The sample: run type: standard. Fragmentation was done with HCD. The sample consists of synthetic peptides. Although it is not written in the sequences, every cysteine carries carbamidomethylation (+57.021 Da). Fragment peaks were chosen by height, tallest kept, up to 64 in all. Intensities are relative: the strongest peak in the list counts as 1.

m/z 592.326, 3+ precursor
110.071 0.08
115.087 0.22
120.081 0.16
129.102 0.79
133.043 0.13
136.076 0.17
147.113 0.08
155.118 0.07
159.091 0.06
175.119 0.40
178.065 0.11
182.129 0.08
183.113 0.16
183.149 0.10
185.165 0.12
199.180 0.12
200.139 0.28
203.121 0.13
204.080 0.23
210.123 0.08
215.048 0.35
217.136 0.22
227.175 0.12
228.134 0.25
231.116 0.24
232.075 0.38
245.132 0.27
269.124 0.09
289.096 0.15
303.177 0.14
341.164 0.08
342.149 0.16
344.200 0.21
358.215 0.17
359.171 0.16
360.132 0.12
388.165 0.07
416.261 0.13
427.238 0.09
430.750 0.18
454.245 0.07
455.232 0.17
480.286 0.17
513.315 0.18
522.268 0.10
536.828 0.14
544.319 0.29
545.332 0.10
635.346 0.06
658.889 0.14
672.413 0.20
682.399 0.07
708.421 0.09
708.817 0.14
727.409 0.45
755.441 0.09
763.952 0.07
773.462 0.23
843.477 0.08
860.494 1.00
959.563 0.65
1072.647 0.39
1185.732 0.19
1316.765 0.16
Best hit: ACQVMLLVSTKQLQR 0.99
Elemental formula: C75H135N23O22S2 | Bond coverage: 13 of 14 | Neutral mass: 1773.956 Da
Labelled peaks: immonium C(cam) (133.043) | y1 (175.119) | internal LL-CO (199.180) | internal QV-CO (200.139) | internal VM-CO (203.121) | a2 (204.080) | internal ML-CO (217.136) | internal LL (227.175) | internal QV (228.134) | internal VM (231.116) | b2 (232.075) | internal ML (245.132) | internal CQ (289.096) | y2 (303.177) | internal VML (344.200) | internal MLL (358.215) | internal QVM (359.171) | b3 (360.132) | internal CQV (388.165) | y3 (416.261) | y7^2+ (430.750) | y8^2+ (480.286) | y9^2+ (536.828) | y4 (544.319) | y11^2+ (658.889) | y5 (672.413) | y12^2+ (708.421) | y6 (773.462) | y7 (860.494) | y8 (959.563) | y9 (1072.647) | y10 (1185.732) | y11 (1316.765)